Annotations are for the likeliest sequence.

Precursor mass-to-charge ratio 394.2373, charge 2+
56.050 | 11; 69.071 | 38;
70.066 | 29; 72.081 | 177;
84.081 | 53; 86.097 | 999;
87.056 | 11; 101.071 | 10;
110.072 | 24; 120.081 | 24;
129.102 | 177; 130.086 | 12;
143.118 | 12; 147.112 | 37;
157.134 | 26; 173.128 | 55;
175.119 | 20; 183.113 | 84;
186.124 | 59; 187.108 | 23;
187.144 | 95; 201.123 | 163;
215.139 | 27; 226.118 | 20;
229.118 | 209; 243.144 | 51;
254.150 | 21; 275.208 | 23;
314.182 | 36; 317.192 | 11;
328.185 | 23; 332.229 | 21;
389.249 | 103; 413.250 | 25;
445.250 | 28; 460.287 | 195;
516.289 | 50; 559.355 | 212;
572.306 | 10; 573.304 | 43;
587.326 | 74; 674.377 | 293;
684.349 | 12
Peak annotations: 147.112: y1 +K | 275.208: y2 +K | 332.229: y3 +G | 389.249: y4 +G | 460.287: y5 +A | 559.355: y6 +V | 674.377: y7 +D | 229.118: b2 +ID | 328.185: b3 +V | 129.102: y1-H2O | 130.086: y1-NH3 | 201.123: a2 | 186.124: int(GK) | 243.144: int(GGK) | 314.182: int(AGGK) | 72.081: Imm-V | 84.081: Imm-K-NH3 | 86.097: Imm-L/I
Peptide: IDVAGGKK
Probability: 99%
Modifications: none | Chemical formula: C34H62N10O11 | Error: +0.1 ppm | Matched intensity: 78% | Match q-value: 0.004 | Species: Saccharomyces cerevisiae

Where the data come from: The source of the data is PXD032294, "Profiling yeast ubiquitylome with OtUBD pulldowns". Sample source (organism): Saccharomyces cerevisiae. The sample: material: whole cell lysate, affinity pulldown eluate; medium: YPD; time: mid-exponential phase. The proteins underwent trypsin digestion. For these measurements the instrument was Q Exactive.